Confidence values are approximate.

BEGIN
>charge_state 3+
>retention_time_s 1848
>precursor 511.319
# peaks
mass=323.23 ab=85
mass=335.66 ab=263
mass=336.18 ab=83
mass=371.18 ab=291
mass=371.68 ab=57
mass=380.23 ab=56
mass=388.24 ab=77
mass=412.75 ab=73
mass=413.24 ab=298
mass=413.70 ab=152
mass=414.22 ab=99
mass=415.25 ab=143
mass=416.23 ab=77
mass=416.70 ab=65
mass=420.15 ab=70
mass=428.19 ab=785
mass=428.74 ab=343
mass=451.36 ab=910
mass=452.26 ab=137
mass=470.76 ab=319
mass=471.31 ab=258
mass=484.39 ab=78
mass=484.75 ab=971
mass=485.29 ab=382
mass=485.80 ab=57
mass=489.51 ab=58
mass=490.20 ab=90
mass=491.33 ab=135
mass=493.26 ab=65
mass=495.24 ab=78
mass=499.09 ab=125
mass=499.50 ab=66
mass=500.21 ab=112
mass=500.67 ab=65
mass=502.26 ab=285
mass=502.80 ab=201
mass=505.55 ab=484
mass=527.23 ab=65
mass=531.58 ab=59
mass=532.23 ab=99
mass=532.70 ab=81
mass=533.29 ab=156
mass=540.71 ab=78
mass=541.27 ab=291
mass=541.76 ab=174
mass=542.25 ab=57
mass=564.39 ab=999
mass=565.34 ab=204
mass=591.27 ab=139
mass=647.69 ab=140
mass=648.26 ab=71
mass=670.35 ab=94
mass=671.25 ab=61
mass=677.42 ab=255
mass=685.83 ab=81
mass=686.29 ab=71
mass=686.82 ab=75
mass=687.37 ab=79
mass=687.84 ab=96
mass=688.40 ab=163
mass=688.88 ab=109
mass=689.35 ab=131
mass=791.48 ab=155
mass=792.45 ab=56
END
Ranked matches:
1. [+304.2071]-VEHANIIK[+304.2071] [firm]
Formula: C57[13C]14H120N14[15N]4O18
Calculated monoisotopic mass: 1530.9379 Da
Protein match: PAS domain-containing serine/threonine-protein kinase (PASK, Q96RG2)
Location: 1059-1066
Measured neutral mass: 1530.935 Da
Residues whose order the peaks leave open: V1-E2
Annotation:
- y2, 564.39
- b6^2, 484.75
- y1, 451.36
- b5^2, 428.19
- precursor-H2O^3, 505.55
- b7^2, 541.27
- b3^2, 335.66
- y3, 677.42
- y2 iso1, 565.34
- b2, 533.29
- y4, 791.48
- y1 iso1, 452.26
- b3, 670.35
- y4 iso1, 792.45

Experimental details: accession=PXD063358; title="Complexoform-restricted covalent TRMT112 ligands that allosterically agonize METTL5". The sample was taken from Homo sapiens. Chemical proteomic (activity-based protein profiling) study of bicyclopyrrolidine acrylamide stereoprobes to find proteins they engage stereoselectively in human cancer cells, leading to a TRMT112 ligand that acts only in the METTL5 complex. These runs are fractions of one TMT multiplex from protein-directed ABPP in Ramos cells pretreated with non-alkyne competitors or DMSO and then with stereomatched alkyne probes. Peptides were generated by digestion with trypsin. The technique used to fragment the peptides was CID. Fragment m/z values are accurate only to about 0.5.